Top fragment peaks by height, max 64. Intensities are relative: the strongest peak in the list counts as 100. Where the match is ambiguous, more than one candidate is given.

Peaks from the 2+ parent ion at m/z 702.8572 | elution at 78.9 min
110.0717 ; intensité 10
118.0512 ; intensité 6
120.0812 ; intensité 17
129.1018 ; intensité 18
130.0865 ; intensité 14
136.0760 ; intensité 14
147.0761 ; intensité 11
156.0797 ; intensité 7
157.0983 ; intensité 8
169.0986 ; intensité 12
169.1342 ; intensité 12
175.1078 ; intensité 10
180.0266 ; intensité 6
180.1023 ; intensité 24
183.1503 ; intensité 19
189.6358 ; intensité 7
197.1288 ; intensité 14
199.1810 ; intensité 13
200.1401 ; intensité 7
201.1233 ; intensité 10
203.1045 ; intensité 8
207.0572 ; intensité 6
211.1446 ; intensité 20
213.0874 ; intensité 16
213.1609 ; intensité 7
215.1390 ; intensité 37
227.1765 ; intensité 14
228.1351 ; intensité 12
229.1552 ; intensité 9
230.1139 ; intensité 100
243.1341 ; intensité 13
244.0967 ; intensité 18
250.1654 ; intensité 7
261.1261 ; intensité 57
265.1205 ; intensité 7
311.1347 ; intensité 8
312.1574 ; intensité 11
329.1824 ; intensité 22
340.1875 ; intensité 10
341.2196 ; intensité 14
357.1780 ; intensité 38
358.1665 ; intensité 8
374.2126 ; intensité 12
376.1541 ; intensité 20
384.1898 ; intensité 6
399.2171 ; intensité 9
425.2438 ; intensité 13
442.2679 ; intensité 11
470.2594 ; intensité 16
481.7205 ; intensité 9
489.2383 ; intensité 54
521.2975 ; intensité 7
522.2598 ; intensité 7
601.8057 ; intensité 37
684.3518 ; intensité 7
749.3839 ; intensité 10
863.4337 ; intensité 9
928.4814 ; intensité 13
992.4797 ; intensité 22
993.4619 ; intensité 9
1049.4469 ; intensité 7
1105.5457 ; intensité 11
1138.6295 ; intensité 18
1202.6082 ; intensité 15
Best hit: TTPLENLNDM(+15.99)LK
Reliability: fairly high
Elemental formula: C59H101N15O22S
Calculated monoisotopic mass: 1403.6966 Da
Mass error: +2.3 ppm
Bonds covered: 6 of 11
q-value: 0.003
Protein: Desmoplakin-A (dspa, A0A8M2BID5)
Location: 423-434
Species: Danio rerio
Measured neutral mass: 1403.700 Da
Order not shown by the fragments: L7-N8, D9-K12
Ions assigned: {"y10 2+": 601.8057, "y8": 992.4797, "y1-H2O": 129.1018, "y10": 1202.6082, "y1-NH3": 130.0865, "y9": 1105.5457, "a2": 175.1078, "y6": 749.3839, "y7": 863.4337, "b2": 203.1045, "y4": 522.2598}

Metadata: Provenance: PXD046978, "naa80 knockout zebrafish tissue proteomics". Sample species: Danio rerio. The sample: material: gut; genotype: wild type. Proteolysis: trypsin. MS instrument: Orbitrap Exploris 480 | fragmentation: HCD.